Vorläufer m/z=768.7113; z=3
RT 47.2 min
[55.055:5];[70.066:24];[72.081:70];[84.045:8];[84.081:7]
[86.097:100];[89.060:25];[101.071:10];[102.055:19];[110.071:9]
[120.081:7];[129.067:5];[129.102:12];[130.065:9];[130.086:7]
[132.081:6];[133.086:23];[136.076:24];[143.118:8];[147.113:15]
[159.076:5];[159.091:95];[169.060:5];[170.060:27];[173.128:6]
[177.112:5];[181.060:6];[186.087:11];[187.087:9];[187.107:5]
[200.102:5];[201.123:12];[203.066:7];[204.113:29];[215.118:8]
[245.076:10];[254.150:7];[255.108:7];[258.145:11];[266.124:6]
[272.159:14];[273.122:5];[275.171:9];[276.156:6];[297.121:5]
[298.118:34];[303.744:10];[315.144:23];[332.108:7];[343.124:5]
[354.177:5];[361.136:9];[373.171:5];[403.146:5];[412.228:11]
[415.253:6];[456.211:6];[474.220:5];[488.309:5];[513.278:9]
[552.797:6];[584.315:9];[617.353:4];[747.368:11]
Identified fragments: 147.113: y1 +K; 275.171: y2 +Q; 412.228: y3 +H; 513.278: y4 +T; 584.315: y5 +A; 315.144: b2 +WQ; 129.102: y1-H2O; 130.086: y1-NH3; 258.145: y2-NH3; 298.118: b2-NH3; 159.076: int AS; 173.128: int SL-CO; 186.087: int QG; 187.107: int SV; 201.123: int SL; 203.066: int SD; 245.076: int DE; 254.150: int SLA-H2O; 255.108: int GQS-H2O; 266.124: int HQ; 272.159: int SLA; 273.122: int GQS; 332.108: int SDE; 403.146: int ASDE; 72.081: V immonium; 84.045: E-H2O immonium; 84.081: K-NH3 immonium; 86.097: L/I immonium; 101.071: Q immonium; 102.055: E immonium; 110.071: H immonium; 136.076: Y immonium; 159.091: W immonium
Best candidate: WQGQSVSLASDEVGIYATHQK
Certainty: 0.90
Modifications: none
Chemical formula: C101H154N28O34
Monoisotopic mass: 2303.1182 Da
Matched intensity: 67%
Precursor neutral mass: 2303.112 Da
Order taken from the database: W1-Q2, G3-Y16

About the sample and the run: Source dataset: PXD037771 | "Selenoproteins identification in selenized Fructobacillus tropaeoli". Species of origin: Fructobacillus tropaeoli. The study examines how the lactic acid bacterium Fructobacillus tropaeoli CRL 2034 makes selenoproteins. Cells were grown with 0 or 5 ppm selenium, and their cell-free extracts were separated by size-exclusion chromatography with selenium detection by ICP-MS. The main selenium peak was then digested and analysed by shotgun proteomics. Recorded for this sample: strain: CRL 2034; material: cell-free extract; medium: MRSf; time: 24 h growth; extract: size-exclusion chromatography selenium peak fraction, trypsin digest. Peptides were produced with trypsin as the protease. Acquisition: HCD on Q Exactive HF.